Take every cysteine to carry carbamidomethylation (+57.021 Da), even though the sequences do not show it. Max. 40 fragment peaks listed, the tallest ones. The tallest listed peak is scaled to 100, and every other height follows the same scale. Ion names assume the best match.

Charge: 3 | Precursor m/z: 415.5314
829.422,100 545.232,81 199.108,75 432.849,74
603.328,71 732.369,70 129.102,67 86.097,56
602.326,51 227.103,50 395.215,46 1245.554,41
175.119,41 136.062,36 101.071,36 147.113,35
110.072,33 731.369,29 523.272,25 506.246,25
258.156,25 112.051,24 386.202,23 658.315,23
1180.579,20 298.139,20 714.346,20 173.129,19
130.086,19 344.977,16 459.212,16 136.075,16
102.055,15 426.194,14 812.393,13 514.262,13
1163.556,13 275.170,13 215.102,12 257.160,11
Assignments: no ion series assigned
Interpretation: unassigned
Neutral mass: 1243.572 Da

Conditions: Organisms in this study: Chlamydomonas reinhardtii and Saccharomyces cerevisiae. Yeast grown in full glucose medium, glass-bead lysis, GFP-Trap pull-down, on-bead trypsin digest, C18 stage tips; 30 cm C18 column, 90 min gradient, Q Exactive HF, data-dependent top15 HCD. Sample conditions: material: cell lysate; medium: full medium with 2% glucose; extract: GFP-Trap co-immunoprecipitation, on-bead tryptic digest. Peptides were produced with trypsin as the protease. Run on Q Exactive HF. Processing: isotope clusters collapsed and converted to charge 1; other peaks left as measured.